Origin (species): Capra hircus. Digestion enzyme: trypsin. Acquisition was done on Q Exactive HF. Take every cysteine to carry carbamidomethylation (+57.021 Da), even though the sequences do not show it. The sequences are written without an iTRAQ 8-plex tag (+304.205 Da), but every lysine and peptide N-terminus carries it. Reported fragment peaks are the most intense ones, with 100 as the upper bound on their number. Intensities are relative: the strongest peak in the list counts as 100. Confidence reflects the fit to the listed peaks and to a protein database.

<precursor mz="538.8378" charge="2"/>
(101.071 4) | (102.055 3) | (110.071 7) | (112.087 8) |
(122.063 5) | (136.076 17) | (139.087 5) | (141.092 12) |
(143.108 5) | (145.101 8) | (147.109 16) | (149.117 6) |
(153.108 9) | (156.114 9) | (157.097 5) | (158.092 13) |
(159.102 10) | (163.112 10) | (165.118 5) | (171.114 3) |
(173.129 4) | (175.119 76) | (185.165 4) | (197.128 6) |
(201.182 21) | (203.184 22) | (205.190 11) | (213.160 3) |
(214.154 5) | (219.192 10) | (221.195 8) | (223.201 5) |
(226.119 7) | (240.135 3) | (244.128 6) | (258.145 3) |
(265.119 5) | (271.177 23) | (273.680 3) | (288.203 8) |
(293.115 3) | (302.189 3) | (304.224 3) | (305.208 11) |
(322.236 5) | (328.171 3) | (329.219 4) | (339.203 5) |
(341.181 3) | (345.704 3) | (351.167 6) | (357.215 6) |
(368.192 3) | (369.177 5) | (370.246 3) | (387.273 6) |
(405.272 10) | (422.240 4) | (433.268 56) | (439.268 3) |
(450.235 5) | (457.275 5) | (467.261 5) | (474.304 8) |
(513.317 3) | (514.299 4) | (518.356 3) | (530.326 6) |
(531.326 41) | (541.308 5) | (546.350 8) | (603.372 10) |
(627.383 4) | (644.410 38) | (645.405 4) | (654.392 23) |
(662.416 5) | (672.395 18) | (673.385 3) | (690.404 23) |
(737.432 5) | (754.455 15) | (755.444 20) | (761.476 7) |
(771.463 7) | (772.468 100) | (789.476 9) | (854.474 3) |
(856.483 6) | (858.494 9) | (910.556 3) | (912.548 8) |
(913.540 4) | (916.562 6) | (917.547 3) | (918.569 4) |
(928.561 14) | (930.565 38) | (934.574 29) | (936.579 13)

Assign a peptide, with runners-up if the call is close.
{"QIGSVIR": "99%"}

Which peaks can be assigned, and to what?
immonium Q (101.07) | immonium R-NH3 (112.09) | y1-NH3 (158.09) | y1 (175.12) | int. GSV-H2O (226.12) | int. IGS-H2O (240.14) | int. GSV (244.13) | int. IGS (258.15) | y2-NH3 (271.18) | y2 (288.20) | int. IGSV (357.22) | y3-NH3 (370.25) | y3 (387.27) | a1 (405.27) | b1 (433.27) | y4-NH3 (457.28) | y4 (474.30) | y5-H2O (513.32) | y5-NH3 (514.30) | a2 (518.36) | precursor-NH3^2 (530.33) | y5 (531.33) | b2 (546.35) | b3 (603.37) | y6-NH3 (627.38) | y6 (644.41) | a4 (662.42) | b4-H2O (672.40) | b4-NH3 (673.39) | b4 (690.40) | a5 (761.48) | b5-H2O (771.46) | b5 (789.48)

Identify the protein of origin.
Ribosomal protein lateral stalk subunit P0 (RPLP0, A0A8C2RLL1), residues 1564 to 1570; number of other genes with the same peptide: 1.

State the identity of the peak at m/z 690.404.
m/z: 690.404 | Ion: b4 | Description: the first 4 residues (QIGS), charge 1+

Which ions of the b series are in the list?
b1, b2, b3, b4 and b5.